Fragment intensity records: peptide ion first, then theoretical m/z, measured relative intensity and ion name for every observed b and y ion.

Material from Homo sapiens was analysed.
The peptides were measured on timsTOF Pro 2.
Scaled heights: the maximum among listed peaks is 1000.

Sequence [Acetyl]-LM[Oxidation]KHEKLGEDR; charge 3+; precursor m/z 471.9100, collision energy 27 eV
290.1459,1000 <y2> / 419.1885,410 <y3> / 476.2100,945 <y4> /
556.2964,590 <y9^2+> / 562.7921,432 <b9^2+> / 589.2940,164 <y5> /
620.3055,115 <b10^2+> / 697.3338,55 <b5> / 717.3890,224 <y6> /
825.4287,208 <b6>

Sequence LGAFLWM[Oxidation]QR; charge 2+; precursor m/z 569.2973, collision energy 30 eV
389.2183,670 <b4> / 450.2129,472 <y3> / 502.3024,576 <b5> /
636.2922,688 <y4> / 749.3763,858 <y5> / 896.4447,1000 <y6> /
967.4818,245 <y7> / 1024.5033,538 <y8>

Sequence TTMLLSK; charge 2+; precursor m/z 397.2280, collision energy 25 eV
234.1448,248 <y2> / 334.1431,114 <b3> / 347.2289,228 <y3> /
447.2272,203 <b4> / 460.3130,694 <y4> / 591.3535,855 <y5> /
647.3433,84 <b6> / 692.4011,1000 <y6>

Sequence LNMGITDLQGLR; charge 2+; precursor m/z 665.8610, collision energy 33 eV
228.1343,88 <b2> / 288.2030,83 <y2> / 345.2245,141 <y3> /
359.1747,75 <b3> / 416.1962,183 <b4> / 473.2831,58 <y4> /
529.2803,49 <b5> / 586.3671,136 <y5> / 630.3279,153 <b6> /
701.3940,278 <y6> / 745.3549,27 <b7> / 802.4418,1000 <y7> /
858.4390,12 <b8> / 915.5258,175 <y8> / 972.5473,656 <y9> /
986.4976,59 <b9> / 1043.5190,45 <b10> / 1103.5878,223 <y10> /
1217.6307,26 <y11>

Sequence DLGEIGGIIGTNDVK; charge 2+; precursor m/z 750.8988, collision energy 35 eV
229.1183,253 <b2> / 246.1812,62 <y2> / 286.1397,177 <b3> /
361.2082,74 <y3> / 415.1823,676 <b4> / 475.2511,96 <y4> /
528.2664,500 <b5> / 576.2988,49 <y5> / 585.2878,112 <b6> /
633.3203,519 <y6> / 642.3093,164 <b7> / 746.4043,229 <y7> /
755.3934,256 <b8> / 859.4883,60 <y8> / 868.4775,36 <b9> /
916.5098,297 <y9> / 925.4989,17 <b10> / 973.5313,1000 <y10> /
1026.5466,64 <b11> / 1086.6154,166 <y11> / 1140.5895,9 <b12> /
1215.6580,44 <y12> / 1255.6165,26 <b13> / 1272.6794,60 <y13> /
1354.6849,46 <b14>

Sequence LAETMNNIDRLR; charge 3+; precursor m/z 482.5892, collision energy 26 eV
314.1711,28 <b3> / 393.7327,102 <y6^2+> / 415.2187,29 <b4> /
444.3041,128 <y3> / 516.2744,70 <y8^2+> / 566.7982,326 <y9^2+> /
631.3195,1000 <y10^2+> / 666.8381,228 <y11^2+> / 786.4581,61 <y6> /
900.5010,15 <y7> / 1158.5571,41 <b10>

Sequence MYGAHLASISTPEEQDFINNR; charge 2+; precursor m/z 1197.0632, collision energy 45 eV
663.3573,444 <y5> / 673.3126,364 <b6> / 744.3497,1000 <b7> /
831.3818,444 <b8> / 944.4658,677 <b9> / 1035.4854,101 <y8> /
1362.6284,485 <y11>

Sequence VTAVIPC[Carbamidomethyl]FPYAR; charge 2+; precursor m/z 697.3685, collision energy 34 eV
272.1605,274 <b3> / 371.2289,322 <b4> / 484.3130,332 <b5> /
506.2722,428 <y4> / 653.3406,298 <y5> / 741.3964,111 <b7> /
813.3712,130 <y6> / 888.4648,250 <b8> / 910.4240,1000 <y7> /
1023.5081,385 <y8> / 1122.5764,312 <y9> / 1148.5809,207 <b10>

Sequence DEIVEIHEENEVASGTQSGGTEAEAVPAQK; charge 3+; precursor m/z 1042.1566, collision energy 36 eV
346.2085,102 <y3> / 358.1609,44 <b3> / 443.2613,1000 <y4> /
542.3297,316 <y5> / 586.2719,329 <b5> / 613.3668,329 <y6> /
622.8095,276 <y13^2+> / 669.2964,387 <b11^2+> / 686.8388,218 <y14^2+> /
699.3560,182 <b6> / 718.8306,449 <b12^2+> / 737.3626,249 <y15^2+> /
742.4094,227 <y7> / 765.8734,373 <y16^2+> / 797.8652,316 <b14^2+> /
809.3894,258 <y17^2+> / 813.4465,107 <y8> / 826.3759,329 <b15^2+> /
836.4149,204 <b7> / 844.9080,351 <y18^2+> / 876.8998,191 <b16^2+> /
940.9291,129 <b17^2+> / 942.4891,249 <y9> / 984.4451,98 <b18^2+> /
1012.9558,289 <b19^2+> / 1015.9849,467 <y21^2+> / 1041.4666,187 <b20^2+> /
1043.5367,213 <y10> / 1080.5062,280 <y22^2+> / 1100.5582,209 <y11> /
1156.5117,133 <b22^2+> / 1157.5797,62 <y12> / 1192.0303,44 <b23^2+> /
1244.6117,142 <y13> / 1256.5515,151 <b24^2+> / 1292.0701,316 <b25^2+> /
1337.5856,142 <b11> / 1341.6042,182 <b26^2+> / 1372.6703,151 <y14> /
1688.8086,231 <y18>